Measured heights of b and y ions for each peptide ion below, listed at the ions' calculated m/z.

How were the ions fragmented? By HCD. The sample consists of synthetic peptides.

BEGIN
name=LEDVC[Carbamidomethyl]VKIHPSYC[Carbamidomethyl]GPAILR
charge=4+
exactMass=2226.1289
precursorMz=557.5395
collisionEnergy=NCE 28
# m/e	abundance	Ion
175.12	11	y1
201.15	3	y3 2+
243.13	45	b2
285.19	51	y5 2+
288.20	15	y2
313.70	9	y6 2+
358.16	11	b3
393.72	7	y7 2+
401.29	37	y3
426.89	5	b11 3+
457.23	3	b4
472.32	41	y4
475.25	11	y8 2+
481.24	2	b12 3+
518.77	9	y9 2+
534.59	4	b13 3+
547.79	12	b9 2+
567.29	62	y10 2+
569.38	56	y5
590.98	12	y15 3+
617.26	2	b5
624.00	17	y16 3+
626.40	45	y6
635.82	6	y11 2+
639.83	9	b11 2+
647.32	3	b17 3+
662.34	99	y17 3+
692.36	5	y12 2+
705.36	100	y18 3+
721.36	8	b12 2+
756.41	10	y13 2+
786.43	17	y7
801.38	4	b13 2+
805.95	6	y14 2+
829.89	30	b14 2+
885.96	12	y15 2+
913.93	3	b16 2+
949.49	9	y8
957.51	2	b8
1036.52	3	y9
1094.57	3	b9
1133.58	4	y10
END

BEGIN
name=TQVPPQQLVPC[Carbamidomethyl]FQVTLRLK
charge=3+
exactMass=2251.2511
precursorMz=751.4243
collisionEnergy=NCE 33
# m/e	abundance	Ion
147.11	7	y1
230.11	96	b2
260.20	2	y2
329.18	18	b3
416.30	2	y3
529.38	3	y4
630.43	9	y5
631.36	14	y10 2+
680.89	2	y11 2+
729.50	8	y6
779.40	2	b7
857.56	5	y7
914.02	8	y15 2+
962.55	100	y16 2+
1012.08	4	y17 2+
1261.71	32	y10
1360.78	4	y11
END

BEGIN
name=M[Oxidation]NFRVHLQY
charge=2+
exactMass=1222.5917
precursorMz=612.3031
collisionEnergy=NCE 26
# m/e	abundance	Ion
182.08	3	y1
262.09	2	b2
310.14	19	y2
401.19	26	b6 2+
409.15	1	b3
423.22	7	y3
457.74	24	b7 2+
481.76	1	y7 2+
521.77	100	b8 2+
538.79	1	y8 2+
560.28	7	y4
565.26	4	b4
659.35	2	y5
664.32	8	b5
801.38	31	b6
815.45	3	y6
914.47	37	b7
962.52	2	y7
1042.53	1	b8
1076.56	1	y8
END